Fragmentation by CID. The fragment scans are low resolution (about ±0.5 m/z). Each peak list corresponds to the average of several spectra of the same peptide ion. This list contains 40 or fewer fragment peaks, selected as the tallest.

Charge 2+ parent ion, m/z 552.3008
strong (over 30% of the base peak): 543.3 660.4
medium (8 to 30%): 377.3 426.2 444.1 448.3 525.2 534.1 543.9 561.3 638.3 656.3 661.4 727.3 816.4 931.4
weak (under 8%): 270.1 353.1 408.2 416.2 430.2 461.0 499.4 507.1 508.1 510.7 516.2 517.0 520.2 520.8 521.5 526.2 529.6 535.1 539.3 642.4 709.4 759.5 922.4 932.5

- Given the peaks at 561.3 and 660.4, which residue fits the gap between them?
  The difference is 99.1, which corresponds to valine (V), residue mass 99.1.

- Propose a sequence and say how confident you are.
  * ATDGVVLATEK (prob. 0.99)

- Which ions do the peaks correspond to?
  b_3-H2O+ 270.1, y_3+ 377.3, a_5+ 416.2, b_5-H2O+ 426.2, y_4-H2O+ 430.2, b_5+ 444.1, y_4+ 448.3, y_10++ 517.0, b_6-H2O+ 525.2, b_6-H2O+ 13C 526.2, y_5+ 561.3, b_7-H2O+ 638.3, y_6-H2O+ 642.4, b_7+ 656.3, y_6+ 660.4, y_6+ 13C 661.4, b_8-H2O+ 709.4, b_8+ 727.3, y_7+ 759.5, y_8+ 816.4, y_9+ 931.4, y_9+ 13C 932.5

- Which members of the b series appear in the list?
  b5, b7 and b8.

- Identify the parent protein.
  Probable proteasome subunit alpha type-2 (pre8, O94579), residues 39 to 49.

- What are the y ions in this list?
  y3, y4, y5, y6, y7, y8, y9 and y10.

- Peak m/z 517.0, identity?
  The ion y_10++ accounts for m/z 517.0: the last 10 residues (TDGVVLATEK), charge 2+.